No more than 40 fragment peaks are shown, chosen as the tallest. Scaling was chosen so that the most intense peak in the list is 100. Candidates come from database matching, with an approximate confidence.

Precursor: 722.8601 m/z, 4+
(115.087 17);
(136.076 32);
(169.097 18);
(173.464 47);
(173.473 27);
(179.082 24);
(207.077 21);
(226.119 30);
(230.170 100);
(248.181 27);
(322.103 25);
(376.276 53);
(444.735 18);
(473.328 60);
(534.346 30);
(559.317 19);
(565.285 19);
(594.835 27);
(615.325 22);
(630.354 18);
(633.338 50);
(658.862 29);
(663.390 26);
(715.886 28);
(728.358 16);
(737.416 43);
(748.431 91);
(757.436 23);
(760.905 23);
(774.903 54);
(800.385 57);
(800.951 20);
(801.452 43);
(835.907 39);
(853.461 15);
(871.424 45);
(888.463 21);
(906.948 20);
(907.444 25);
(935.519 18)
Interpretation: (tmt)-ASASSPASSTAAAGSSSGPELTEEQK(tmt) + a sodium ion in place of a proton (+21.982 Da) (site open) (tentative, 40%); alternatively none of these (tentative, 60%)
Matched peaks: 230.170 is whole tag, 376.276 is y1, 615.325 is b5-H2O, 633.338 is b5, 728.358 is y11(2+), 800.385 is y13(2+), 835.907 is y14(2+), 871.424 is y15(2+), 888.463 is b8, 906.948 is y16(2+), 907.444 is y16(2+) 13C

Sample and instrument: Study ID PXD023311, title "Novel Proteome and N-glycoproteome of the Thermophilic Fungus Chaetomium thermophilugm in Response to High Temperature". The sample material stems from Thermochaetoides thermophila. Conditions of this sample: strain: CGMCC 3.17990; material: mycelium; medium: CCM medium; time: 3 days growth; temperature: 30, 50 and 55 °C mixed in one TMT set; fraction: 2. Proteolysis was carried out with trypsin. Acquisition: HCD on Q Exactive Plus.